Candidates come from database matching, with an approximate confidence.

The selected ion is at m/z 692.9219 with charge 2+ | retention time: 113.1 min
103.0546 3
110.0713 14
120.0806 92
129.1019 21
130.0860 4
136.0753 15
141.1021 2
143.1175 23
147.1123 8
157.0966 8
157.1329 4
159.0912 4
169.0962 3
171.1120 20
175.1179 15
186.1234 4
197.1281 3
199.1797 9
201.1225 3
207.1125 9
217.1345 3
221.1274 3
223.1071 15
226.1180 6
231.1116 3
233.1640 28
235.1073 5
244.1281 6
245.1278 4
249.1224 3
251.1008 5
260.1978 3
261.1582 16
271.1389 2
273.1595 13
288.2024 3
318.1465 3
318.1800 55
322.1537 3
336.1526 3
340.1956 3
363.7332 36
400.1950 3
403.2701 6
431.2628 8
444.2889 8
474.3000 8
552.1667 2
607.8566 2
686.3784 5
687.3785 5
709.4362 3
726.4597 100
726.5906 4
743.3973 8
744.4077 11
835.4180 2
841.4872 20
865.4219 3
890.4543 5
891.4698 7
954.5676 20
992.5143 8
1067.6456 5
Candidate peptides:
1. GIFIIDPK[+57.0215]GVLR (0.70)
2. something else (0.30)
Measured neutral mass: 1383.829 Da
What each peak is: imm(F) 120.0806, internal GV-CO 129.1019, a2 143.1175, internal GV 157.0966, b2 171.1120, y1 175.1179, internal IF-CO 233.1640, internal IF 261.1582, y2 288.2024, b3 318.1800, internal PK[+57.0215]G 340.1956, y6 2+ 363.7332, a4 403.2701, b4 431.2628, y4 444.2889, y10 2+ 607.8566, y6-NH3 709.4362, y6 726.4597, y7 841.4872, y8 954.5676, y9 1067.6456

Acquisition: Species of origin: Saccharomycopsis capsularis. Experimental condition: strain: CBS7262; material: cells; time: vegetative growth, 3 days; medium: YPD agar. The digestion used trypsin. Instrument and fragmentation method: Q Exactive, HCD.